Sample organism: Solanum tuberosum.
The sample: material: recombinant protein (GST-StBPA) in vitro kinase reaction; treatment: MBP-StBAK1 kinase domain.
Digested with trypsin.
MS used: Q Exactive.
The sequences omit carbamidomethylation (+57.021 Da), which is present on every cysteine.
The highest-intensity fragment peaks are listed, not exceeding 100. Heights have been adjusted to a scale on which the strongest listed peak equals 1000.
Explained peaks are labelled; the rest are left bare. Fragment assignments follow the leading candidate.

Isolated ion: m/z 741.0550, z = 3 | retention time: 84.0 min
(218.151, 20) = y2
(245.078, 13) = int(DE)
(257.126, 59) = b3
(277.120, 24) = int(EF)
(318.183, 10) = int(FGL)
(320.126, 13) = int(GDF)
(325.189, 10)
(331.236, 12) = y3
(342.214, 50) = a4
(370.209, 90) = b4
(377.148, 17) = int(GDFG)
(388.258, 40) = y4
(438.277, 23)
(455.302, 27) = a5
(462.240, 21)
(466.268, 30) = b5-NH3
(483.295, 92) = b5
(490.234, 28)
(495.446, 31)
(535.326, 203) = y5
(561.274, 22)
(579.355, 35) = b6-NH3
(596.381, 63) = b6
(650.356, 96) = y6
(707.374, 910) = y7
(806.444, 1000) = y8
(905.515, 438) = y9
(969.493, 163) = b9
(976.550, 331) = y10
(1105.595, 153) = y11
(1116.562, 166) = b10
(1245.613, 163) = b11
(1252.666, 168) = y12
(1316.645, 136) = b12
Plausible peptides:
  AANILLDEEFEAVVGDFGLAK [90%]
PTMs: none
Chemical formula: C101H157N23O33
Error: +5.3 ppm
Bond coverage: 15 of 20
Order taken from the database: A1-N3, D7-E9, A20-K21